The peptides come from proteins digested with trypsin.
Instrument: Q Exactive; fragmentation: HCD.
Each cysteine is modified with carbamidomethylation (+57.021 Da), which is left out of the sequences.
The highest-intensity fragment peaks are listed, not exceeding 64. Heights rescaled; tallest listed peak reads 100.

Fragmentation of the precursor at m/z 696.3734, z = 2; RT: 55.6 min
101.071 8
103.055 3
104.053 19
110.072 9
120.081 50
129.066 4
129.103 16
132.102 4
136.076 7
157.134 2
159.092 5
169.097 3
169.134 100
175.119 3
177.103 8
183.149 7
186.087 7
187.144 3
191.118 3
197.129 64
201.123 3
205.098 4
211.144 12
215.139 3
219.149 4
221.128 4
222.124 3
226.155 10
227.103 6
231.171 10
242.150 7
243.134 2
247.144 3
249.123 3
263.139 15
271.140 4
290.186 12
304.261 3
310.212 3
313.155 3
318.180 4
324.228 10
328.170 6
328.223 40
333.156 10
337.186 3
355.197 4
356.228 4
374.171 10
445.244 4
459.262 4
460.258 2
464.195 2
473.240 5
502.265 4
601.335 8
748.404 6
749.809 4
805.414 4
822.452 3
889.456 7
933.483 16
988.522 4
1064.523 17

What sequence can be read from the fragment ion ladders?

The precursor sits at m/z 696.3734 with charge 2+, so the neutral mass is 1390.732 Da.

Take water plus a proton (19.018) as the start and read the y series from the C-terminus:
y1 132.102: +113.084 = L/I
y2 231.171: +99.069 = V
y3 328.223: +97.052 = P
y4 459.262: +131.039 = M
From: last y ion; to: whole peptide (MH+); difference: 932.48 = a gap of unknown composition

b ions in order from the N-terminus, measured from a proton (1.007):
b2 226.155: +225.148 = a gap, perhaps K + P
b3 355.197: +129.042 = E
b4 502.265: +147.068 = F
b5 601.335: +99.070 = V
b6 748.404: +147.069 = F
b8 933.483: +185.079 = a gap, perhaps A + N, or G + Q
b9 1064.523: +131.040 = M
Subtract the last b ion from the whole peptide (MH+, less water): 309.21 = a gap of unknown composition

Reading, N- to C-terminus: (225.148 Da)EFVF(185.079 Da)MPVL (unresolved stretches are given as masses). Leu and Ile weigh the same, so both are written L.

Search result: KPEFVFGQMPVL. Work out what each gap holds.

225.148 Da is KP, whose residues add up to 225.148.
185.079 Da is GQ, whose residues add up to 185.080.
Total: 1390.732 Da calculated, 1390.732 Da from the precursor.

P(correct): 0.99
Fragment ions: 101.071 imm(Q), 104.053 imm(M), 120.081 imm(F), 132.102 y1, 226.155 b2, 231.171 y2, 310.212 y3-H2O, 328.170 internal MPV, 328.223 y3, 333.156 internal FGQ, 337.186 b3-H2O, 355.197 b3, 374.171 internal PEF, 459.262 y4, 464.195 internal FGQM, 473.240 internal PEFV, 502.265 b4, 601.335 b5, 748.404 b6, 933.483 b8, 1064.523 b9